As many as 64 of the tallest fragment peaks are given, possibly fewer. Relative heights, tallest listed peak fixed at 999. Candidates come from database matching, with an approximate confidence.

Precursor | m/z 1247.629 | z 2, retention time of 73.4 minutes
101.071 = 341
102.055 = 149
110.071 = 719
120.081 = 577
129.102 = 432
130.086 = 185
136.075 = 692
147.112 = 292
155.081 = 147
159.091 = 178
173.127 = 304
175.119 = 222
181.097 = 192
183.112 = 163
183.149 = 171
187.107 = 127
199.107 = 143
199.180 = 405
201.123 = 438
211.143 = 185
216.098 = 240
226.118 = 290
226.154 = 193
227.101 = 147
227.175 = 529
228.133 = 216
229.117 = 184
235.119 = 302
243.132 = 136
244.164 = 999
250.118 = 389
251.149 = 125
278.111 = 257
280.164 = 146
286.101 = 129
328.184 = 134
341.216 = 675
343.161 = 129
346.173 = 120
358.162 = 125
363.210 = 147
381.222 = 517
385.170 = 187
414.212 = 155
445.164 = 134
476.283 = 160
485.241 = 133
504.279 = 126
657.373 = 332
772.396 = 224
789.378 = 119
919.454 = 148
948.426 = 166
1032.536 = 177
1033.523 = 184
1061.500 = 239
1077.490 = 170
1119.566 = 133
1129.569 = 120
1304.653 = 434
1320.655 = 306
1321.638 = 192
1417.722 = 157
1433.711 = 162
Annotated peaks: no ion series assigned
Shortlist: no peptide assigned

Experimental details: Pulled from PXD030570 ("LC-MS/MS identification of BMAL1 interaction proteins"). The sample analysed here came from Homo sapiens. The study examines how the circadian clock protein BMAL1 protects primate mesenchymal progenitor cells from aging by stabilizing heterochromatin and silencing LINE1. This dataset identifies BMAL1-interacting proteins by pull-down with BMAL1 as bait compared with a luciferase (Luc) control, followed by LC-MS/MS. The proteins were cleaved with trypsin. Spectra were recorded on Q Exactive using HCD fragmentation.